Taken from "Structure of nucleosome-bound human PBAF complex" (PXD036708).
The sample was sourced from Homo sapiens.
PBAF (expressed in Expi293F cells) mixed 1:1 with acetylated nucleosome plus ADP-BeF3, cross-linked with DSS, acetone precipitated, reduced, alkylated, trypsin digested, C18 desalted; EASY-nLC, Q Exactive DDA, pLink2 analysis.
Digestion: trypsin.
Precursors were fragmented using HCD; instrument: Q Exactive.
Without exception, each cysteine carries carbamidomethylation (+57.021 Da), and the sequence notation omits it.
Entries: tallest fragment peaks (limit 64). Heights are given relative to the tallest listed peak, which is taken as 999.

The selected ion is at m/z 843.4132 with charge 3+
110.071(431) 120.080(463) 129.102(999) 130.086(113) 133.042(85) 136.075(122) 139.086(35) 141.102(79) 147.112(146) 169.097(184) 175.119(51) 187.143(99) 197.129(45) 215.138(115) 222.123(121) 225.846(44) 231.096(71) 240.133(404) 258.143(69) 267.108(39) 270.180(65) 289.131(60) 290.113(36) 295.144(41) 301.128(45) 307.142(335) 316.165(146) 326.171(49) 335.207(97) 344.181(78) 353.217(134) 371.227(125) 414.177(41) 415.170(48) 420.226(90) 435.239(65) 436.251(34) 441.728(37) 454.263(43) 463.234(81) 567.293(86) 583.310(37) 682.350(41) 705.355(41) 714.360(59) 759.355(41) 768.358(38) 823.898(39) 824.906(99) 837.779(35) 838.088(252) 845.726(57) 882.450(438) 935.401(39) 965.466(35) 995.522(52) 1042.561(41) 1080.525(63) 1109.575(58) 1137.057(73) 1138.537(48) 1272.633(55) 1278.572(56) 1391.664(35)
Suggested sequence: no reliable match